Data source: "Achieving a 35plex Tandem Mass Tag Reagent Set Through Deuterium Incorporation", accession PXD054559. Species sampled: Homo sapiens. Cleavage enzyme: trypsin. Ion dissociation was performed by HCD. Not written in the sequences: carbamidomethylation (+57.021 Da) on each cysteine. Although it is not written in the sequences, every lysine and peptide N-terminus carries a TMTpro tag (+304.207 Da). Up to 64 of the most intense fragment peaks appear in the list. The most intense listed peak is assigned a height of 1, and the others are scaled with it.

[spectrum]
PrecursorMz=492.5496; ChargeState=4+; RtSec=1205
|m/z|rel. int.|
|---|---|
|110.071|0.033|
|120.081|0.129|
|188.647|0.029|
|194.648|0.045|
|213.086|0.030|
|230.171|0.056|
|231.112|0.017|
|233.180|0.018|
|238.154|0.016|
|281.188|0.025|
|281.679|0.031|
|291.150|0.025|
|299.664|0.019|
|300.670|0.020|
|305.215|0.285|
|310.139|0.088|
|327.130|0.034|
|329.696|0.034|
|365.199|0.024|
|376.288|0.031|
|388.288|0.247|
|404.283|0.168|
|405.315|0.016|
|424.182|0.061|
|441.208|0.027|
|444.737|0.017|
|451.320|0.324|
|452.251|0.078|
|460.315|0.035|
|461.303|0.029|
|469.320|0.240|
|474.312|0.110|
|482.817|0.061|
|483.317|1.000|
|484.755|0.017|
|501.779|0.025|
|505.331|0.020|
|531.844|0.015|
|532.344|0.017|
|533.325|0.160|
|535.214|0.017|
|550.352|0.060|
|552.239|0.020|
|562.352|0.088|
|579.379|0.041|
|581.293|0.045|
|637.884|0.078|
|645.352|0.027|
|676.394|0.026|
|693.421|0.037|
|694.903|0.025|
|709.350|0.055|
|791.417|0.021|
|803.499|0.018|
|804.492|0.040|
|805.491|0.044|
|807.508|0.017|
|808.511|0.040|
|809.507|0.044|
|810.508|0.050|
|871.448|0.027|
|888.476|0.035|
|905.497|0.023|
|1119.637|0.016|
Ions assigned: 483.317 b3 2+, 451.320 y1, 305.215 intact tag, 404.283 b1, 533.325 b2, 474.312 b3-H2O 2+, 310.139 internal PPD, 562.352 y2-NH3, 637.884 b6 2+, 424.182 internal PPDN, 579.379 y2, 693.421 y3, 888.476 y5-NH3, 327.130 internal PDN, 376.288 a1, 281.679 y2-NH3 2+, 213.086 internal PD, 676.394 y3-NH3, 694.903 b7 2+, 501.779 y6 2+, 905.497 y5, 791.417 y4-NH3, 505.331 a2, 552.239 internal PPDNQ, 444.737 y5-NH3 2+, 532.344 b4 2+ M+1, 531.844 b4 2+
Best match: VEKPPDNQK
Probability: 0.99
Mods: only the fixed ones; Formula: C69[13C]21H150N16[15N]6O25; Error: +1.2 ppm; Source protein: THO complex subunit 2 (THOC2, Q8NI27); Location: 337-345; Species: Homo sapiens; Precursor neutral mass: 1966.169 Da